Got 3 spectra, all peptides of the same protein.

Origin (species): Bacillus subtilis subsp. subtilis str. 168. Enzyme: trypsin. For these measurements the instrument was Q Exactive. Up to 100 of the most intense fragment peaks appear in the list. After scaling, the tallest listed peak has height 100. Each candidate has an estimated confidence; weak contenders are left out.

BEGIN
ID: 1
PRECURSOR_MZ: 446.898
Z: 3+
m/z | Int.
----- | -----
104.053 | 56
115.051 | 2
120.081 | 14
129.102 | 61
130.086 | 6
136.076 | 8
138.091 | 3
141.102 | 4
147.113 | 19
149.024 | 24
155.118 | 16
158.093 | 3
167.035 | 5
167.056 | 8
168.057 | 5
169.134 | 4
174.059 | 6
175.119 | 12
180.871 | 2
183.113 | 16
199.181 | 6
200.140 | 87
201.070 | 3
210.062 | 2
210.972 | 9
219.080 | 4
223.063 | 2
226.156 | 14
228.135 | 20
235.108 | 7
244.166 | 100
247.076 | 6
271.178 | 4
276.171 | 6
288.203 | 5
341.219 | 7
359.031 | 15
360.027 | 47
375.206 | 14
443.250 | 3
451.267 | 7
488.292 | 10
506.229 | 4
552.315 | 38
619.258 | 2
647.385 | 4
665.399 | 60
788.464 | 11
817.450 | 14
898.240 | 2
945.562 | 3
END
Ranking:
- MDFKDTLLMPK (confident)
Assignments: 147.11 is y1, 244.17 is y2, 375.21 is y3, 488.29 is y4, 817.45 is y7, 247.08 is b2, 129.10 is y1-H2O, 130.09 is y1-NH3, 226.16 is y2-H2O, 619.26 is b5-H2O, 219.08 is a2, 443.25 is int. DTLL, 104.05 is immonium M, 120.08 is immonium F

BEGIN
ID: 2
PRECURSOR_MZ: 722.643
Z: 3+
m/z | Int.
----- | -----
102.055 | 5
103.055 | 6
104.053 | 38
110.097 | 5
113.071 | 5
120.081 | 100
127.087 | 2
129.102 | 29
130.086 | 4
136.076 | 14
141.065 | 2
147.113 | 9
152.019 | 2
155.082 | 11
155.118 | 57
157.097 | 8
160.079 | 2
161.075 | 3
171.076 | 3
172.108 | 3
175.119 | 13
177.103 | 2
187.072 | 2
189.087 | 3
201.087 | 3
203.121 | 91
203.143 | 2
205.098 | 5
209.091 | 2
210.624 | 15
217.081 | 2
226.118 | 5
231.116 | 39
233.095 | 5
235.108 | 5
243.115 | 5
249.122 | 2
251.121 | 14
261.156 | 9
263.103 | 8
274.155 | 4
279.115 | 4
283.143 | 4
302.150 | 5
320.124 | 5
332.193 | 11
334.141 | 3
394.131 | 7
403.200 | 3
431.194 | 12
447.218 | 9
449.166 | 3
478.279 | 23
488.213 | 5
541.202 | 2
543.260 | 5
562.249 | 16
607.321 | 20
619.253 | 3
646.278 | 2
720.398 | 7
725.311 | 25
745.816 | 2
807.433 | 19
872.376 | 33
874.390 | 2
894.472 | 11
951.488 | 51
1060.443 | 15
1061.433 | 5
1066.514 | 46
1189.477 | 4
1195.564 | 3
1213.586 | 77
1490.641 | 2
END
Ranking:
- GVMTSEAPGFEGMFYDDANK (confident)
Assignments: 147.11 is y1, 261.16 is y2, 332.19 is y3, 447.22 is y4, 562.25 is y5, 725.31 is y6, 872.38 is y7, 1060.44 is y9, 1189.48 is y10, 1490.64 is y13, 745.82 is y13^2, 157.10 is b2, 130.09 is y1-NH3, 129.10 is a2, 226.12 is int. APG, 302.15 is int. PGF, 334.14 is int. GFE, 431.19 is int. PGFE, 488.21 is int. PGFEG, 619.25 is int. PGFEGM, 102.06 is immonium E, 104.05 is immonium M, 120.08 is immonium F, 136.08 is immonium Y

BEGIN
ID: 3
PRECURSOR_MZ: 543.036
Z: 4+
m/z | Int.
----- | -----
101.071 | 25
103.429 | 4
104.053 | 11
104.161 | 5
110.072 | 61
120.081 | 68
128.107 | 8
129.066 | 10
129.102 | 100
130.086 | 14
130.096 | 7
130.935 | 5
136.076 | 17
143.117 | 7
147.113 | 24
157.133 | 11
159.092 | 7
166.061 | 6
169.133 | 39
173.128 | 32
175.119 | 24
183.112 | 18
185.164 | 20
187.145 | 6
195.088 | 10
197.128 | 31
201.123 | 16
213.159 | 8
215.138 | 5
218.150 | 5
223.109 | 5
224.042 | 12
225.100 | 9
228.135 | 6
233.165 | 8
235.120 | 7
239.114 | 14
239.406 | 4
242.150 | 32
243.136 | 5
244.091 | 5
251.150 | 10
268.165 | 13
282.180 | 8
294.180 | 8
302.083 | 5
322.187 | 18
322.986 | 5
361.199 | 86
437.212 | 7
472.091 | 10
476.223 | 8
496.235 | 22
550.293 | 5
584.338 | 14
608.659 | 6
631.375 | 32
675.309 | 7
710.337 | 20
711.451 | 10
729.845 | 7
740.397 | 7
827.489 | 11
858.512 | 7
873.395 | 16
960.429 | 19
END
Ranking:
- GALVKLEFITHSYPHDWR (confident)
Assignments: 175.12 is y1, 361.20 is y2, 476.22 is y3, 710.34 is y5, 873.40 is y6, 437.21 is y6^2, 960.43 is y7, 729.85 is y11^2, 129.07 is b2, 242.15 is b3, 711.45 is b7, 858.51 is b8, 101.07 is a2, 110.07 is immonium H, 120.08 is immonium F, 136.08 is immonium Y, 159.09 is immonium W

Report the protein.
Isoleucine--tRNA ligase (ileS, Q45477).

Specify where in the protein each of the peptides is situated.
MDFKDTLLMPK (1-11), GVMTSEAPGFEGMFYDDANK (352-371), GALVKLEFITHSYPHDWR (381-398).

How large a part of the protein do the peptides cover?
Coverage by residue: 49 of 921 (5%).